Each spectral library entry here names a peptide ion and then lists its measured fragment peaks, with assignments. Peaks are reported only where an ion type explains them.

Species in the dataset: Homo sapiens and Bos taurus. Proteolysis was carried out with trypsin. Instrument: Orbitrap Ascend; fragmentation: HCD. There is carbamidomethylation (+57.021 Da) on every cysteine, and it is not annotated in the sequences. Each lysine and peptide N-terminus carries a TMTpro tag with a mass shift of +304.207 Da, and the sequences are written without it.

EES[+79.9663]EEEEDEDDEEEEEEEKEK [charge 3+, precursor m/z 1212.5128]
305.212 4.66 [tag ion]; 434.253 5.91 [b1]; 451.316 7.14 [y1]; 506.832 2.02 [y3++]; 563.293 4.35 [b2]; 571.353 1.92 [y4++]; 580.358 2.52 [y2]; 632.317 3.81 [b3-H3PO4]; 635.871 1.84 [y5++]; 700.394 2.44 [y6++];
761.359 2.54 [b4-H3PO4]; 764.917 2.64 [y7++]; 829.440 3.01 [y8++]; 890.396 2.49 [b5-H3PO4]; 958.481 2.78 [y10++]; 988.381 1.95 [b5]; 1012.655 2.10 [y3]; 1015.991 5.50 [y11++]; 1019.440 2.14 [b6-H3PO4]; 1117.415 2.01 [b6];
1129.028 1.48 [y13-H2O++]; 1129.523 2.38 [y13-NH3++]; 1138.027 2.39 [y13++]; 1138.526 4.42 [y13++ isotope]; 1141.704 1.55 [y4]; 1148.476 2.15 [b7-H3PO4]; 1179.852 29.64 [precursor-H3PO4+++]; 1180.186 100.00 [precursor-H3PO4+++ isotope]; 1206.521 1.84 [precursor-H2O+++]; 1206.838 7.94 [precursor-NH3+++];
1260.058 2.04 [y15++]; 1263.513 3.09 [b8-H3PO4]; 1361.490 2.68 [b8]; 1392.554 1.68 [b9-H3PO4]; 1507.586 2.34 [b10-H3PO4]; 1544.129 2.87 [b20-H3PO4++]; 1605.556 1.58 [b10]; 1622.609 3.42 [b11-H3PO4]
Estimated confidence: 99%

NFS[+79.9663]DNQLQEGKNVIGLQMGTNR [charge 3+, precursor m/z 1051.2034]
120.079 10.39 [Imm-F]; 175.117 24.32 [y1]; 305.212 16.11 [tag ion]; 419.254 25.06 [b1]; 447.227 13.47 [y4]; 566.321 8.59 [b2]; 578.267 17.11 [y5]; 635.341 14.78 [b3-H3PO4]; 706.323 14.20 [y6]; 750.367 23.02 [b4-H3PO4];
819.408 7.41 [y7]; 846.472 11.53 [y13++]; 846.974 21.01 [y13++ isotope]; 848.339 11.98 [b4]; 876.427 51.95 [y8]; 989.508 26.76 [y9]; 992.465 10.54 [b6-H3PO4]; 1018.534 100.00 [precursor-H3PO4+++]; 1045.522 21.43 [precursor-NH3+++]; 1088.578 15.39 [y10];
1089.581 16.36 [b14-H3PO4++]; 1144.110 7.70 [y18-NH3++]; 1152.614 18.10 [y18++]; 1153.114 37.09 [y18++ isotope]; 1202.627 20.91 [y11]; 1362.656 8.62 [b9-H3PO4]; 1691.942 7.60 [y13]; 1692.940 9.05 [y13 isotope]
Estimated confidence: 90%

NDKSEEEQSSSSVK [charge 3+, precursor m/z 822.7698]
305.211 19.04 [tag ion]; 451.316 100.00 [y1]; 534.283 49.65 [b2]; 550.382 26.02 [y2]; 591.836 27.16 [b5++]; 637.414 31.29 [y3]; 656.351 31.64 [b6++]; 720.868 40.85 [b7++]; 784.900 42.94 [b8++]; 816.759 42.88 [precursor-H2O+++];
817.098 90.59 [precursor-NH3+++]; 828.413 27.89 [b9++]; 871.937 28.95 [b10++]; 898.502 51.42 [y6]; 950.467 22.34 [b12-NH3++]; 967.007 32.02 [y12++]; 999.477 22.31 [b13-H2O++]; 1008.495 23.36 [b13++]; 1026.552 22.07 [y7]; 1137.577 20.45 [y8-H2O];
1413.689 18.51 [y10]
Estimated confidence: 99%